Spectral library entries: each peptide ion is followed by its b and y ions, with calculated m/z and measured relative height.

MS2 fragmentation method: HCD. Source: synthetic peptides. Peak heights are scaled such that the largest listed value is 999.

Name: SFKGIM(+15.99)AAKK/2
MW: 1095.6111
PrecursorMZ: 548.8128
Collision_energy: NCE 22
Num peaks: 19
147.113 480 y1
235.108 133 b2
275.208 107 y2
346.245 32 y3
363.203 98 b3
417.282 54 y4
420.224 193 b4
431.763 999 y8++
475.760 98 b9++
505.297 82 y9++
533.308 109 b5
564.317 97 y5
677.401 73 y6
680.344 41 b6
734.423 694 y7
751.381 36 b7
822.418 194 b8
862.518 225 y8
950.513 265 b9

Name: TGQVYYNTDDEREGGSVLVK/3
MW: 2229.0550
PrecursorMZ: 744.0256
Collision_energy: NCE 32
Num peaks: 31
147.113 226 y1
159.076 201 b2
246.181 242 y2
287.135 889 b3
359.265 110 y3
386.203 173 b4
458.334 20 y4
472.780 11 y9++
537.301 153 y10++
549.267 40 b5
594.815 64 y11++
602.387 12 y6
652.328 38 y12++
659.409 31 y7
702.852 112 y13++
712.330 26 b6
721.813 15 b12++
759.873 373 y14++
788.451 16 y8
841.405 632 y15++
922.937 999 y16++
944.552 21 y9
972.471 416 y17++
1036.500 23 y18++
1065.011 20 y19++
1073.595 56 y10
1188.622 27 y11
1303.649 17 y12
1404.697 23 y13
1518.740 37 y14
1681.803 18 y15

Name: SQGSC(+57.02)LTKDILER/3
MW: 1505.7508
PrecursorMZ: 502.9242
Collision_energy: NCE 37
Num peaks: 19
175.119 796 y1
216.098 428 b2
273.119 147 b3
304.162 222 y2
323.182 11 y5++
360.151 9 b4
387.229 100 y6++
417.246 440 y3
437.753 109 y7++
494.295 78 y8++
530.330 842 y4
574.311 204 y9++
617.827 117 y10++
645.357 999 y5
646.337 689 y11++
773.452 612 y6
874.499 979 y7
987.583 317 y8
1147.614 57 y9

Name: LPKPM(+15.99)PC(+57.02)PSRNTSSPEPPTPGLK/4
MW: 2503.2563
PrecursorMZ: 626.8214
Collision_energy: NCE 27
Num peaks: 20
147.113 21 y1
306.689 39 y6++
339.239 41 b3
355.216 999 y7++
414.271 77 y4
420.709 132 b7++
468.263 181 y9++
511.779 36 y10++
523.922 56 b14+++
599.287 206 b16+++
612.372 264 y6
709.424 818 y7
722.682 45 y20+++
741.863 112 b13++
785.379 762 b14++
797.731 141 y22+++
832.934 106 y16++
838.467 48 y8
898.427 687 b16++
935.520 51 y9

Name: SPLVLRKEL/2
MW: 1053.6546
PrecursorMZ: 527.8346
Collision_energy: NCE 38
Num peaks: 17
132.102 31 y1
185.092 377 b2
298.176 256 b3
379.250 45 y6++
389.239 53 y3
397.245 39 b4
435.792 63 y7++
462.287 42 b8++
484.319 255 y8++
545.341 170 y4
658.425 575 y5
666.430 20 b6
757.493 999 y6
794.525 46 b7
870.577 792 y7
923.567 16 b8
967.630 46 y8

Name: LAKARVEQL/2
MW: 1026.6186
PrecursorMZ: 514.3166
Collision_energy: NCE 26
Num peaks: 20
132.102 51 y1
185.128 191 b2
260.160 107 y2
313.223 33 b3
320.219 6 b6++
384.261 46 b4
384.740 49 b7++
389.203 19 y3
422.256 999 y7++
448.769 682 b8++
457.775 764 y8++
488.271 17 y4
540.362 47 b5
639.430 65 b6
644.373 108 y5
715.410 487 y6
768.473 228 b7
843.505 422 y7
896.531 77 b8
914.542 162 y8

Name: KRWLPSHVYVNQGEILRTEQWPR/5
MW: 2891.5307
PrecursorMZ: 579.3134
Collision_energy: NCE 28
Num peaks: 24
175.119 98 y1
272.172 120 y2
389.886 28 b9+++
400.228 40 y9+++
453.259 105 b7++
458.251 51 y3
460.923 178 b11+++
486.754 120 y7++
502.793 311 b8++
503.609 46 b12+++
522.616 35 b13+++
543.296 628 y8++
584.325 453 b9++
586.310 63 y4
599.838 999 y9++
633.859 350 b10++
663.350 34 y16+++
664.359 451 y10++
690.880 392 b11++
692.870 892 y11++
754.910 84 b12++
756.900 103 y12++
783.420 101 b13++
847.942 84 b14++

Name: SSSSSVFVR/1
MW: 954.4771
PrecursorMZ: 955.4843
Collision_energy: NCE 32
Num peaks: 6
175.119 999 y1
274.187 100 y2
421.256 120 y3
436.167 68 b5
535.236 137 b6
682.304 157 b7

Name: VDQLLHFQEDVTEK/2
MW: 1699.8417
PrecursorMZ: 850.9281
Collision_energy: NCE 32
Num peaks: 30
147.113 373 y1
215.103 160 b2
276.155 267 y2
343.161 991 b3
377.203 585 y3
456.245 426 b4
476.271 300 y4
566.767 362 y9++
569.329 127 b5
591.298 176 y5
613.296 187 b10++
623.309 86 y10++
679.851 53 y11++
706.388 365 b6
713.354 43 b12++
720.341 186 y6
743.880 160 y12++
801.394 185 y13++
848.400 239 y7
853.457 229 b7
981.515 135 b8
995.468 759 y8
1110.558 155 b9
1132.527 999 y9
1225.585 445 b10
1245.611 377 y10
1324.653 153 b11
1358.695 143 y11
1425.701 52 b12
1554.743 68 b13

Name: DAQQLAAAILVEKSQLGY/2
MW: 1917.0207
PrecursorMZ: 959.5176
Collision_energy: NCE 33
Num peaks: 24
182.081 254 y1
187.071 410 b2
239.103 260 y2
315.130 757 b3
352.187 227 y3
443.188 999 b4
480.245 55 y4
556.273 730 b5
567.277 71 y5
627.310 552 b6
695.372 599 y6
698.347 541 b7
769.384 716 b8
824.415 508 y7
840.470 35 b16++
882.468 266 b9
923.483 395 y8
995.552 92 b10
1036.567 369 y9
1149.651 201 y10
1220.688 156 y11
1291.726 131 y12
1362.763 130 y13
1475.847 26 y14

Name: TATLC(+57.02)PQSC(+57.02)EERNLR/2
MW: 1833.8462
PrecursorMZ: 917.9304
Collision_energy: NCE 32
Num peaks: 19
173.092 254 b2
175.119 813 y1
274.140 686 b3
288.203 123 y2
387.224 333 b4
402.246 290 y3
547.254 256 b5
558.347 680 y4
644.807 999 y10++
687.390 401 y5
724.822 588 y11++
781.364 405 y12++
816.432 75 y6
831.888 487 y13++
867.406 237 y14++
1063.495 200 y8
1288.606 455 y10
1433.615 132 b12
1448.637 91 y11